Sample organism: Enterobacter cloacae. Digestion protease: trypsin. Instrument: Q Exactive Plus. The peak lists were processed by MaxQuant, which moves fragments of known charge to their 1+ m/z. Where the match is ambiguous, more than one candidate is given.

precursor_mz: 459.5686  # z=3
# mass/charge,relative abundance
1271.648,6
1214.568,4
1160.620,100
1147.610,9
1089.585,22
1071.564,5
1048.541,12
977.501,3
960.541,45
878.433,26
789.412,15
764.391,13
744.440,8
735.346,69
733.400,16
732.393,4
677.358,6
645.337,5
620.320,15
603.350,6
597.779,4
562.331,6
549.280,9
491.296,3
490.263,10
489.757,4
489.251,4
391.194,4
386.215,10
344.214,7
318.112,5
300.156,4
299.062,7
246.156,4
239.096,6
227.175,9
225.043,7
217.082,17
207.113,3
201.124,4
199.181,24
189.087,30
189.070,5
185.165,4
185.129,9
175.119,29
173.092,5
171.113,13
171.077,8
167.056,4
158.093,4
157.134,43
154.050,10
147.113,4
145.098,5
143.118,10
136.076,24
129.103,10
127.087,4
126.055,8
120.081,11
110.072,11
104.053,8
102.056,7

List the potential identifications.
SEAEARPSNFIR
ID confidence: very high
Could also be: none

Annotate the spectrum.
| m/z | ion |
|---|---|
| 1160.62 | y10 |
| 960.54 | y8 |
| 189.09 | a2 |
| 175.12 | y1 |
| 1089.59 | y9 |
| 217.08 | b2 |
| 733.40 | y6 |
| 120.08 | imm(F) |
| 102.06 | imm(E) |
| 1271.65 | y11-H2O |
| 1071.56 | y9-H2O |
| 645.34 | y11++ |
| 158.09 | y1-NH3 |

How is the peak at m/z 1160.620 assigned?
Peak at m/z 1160.620, assigned y10: the last 10 residues (AEARPSNFIR), charge 1+.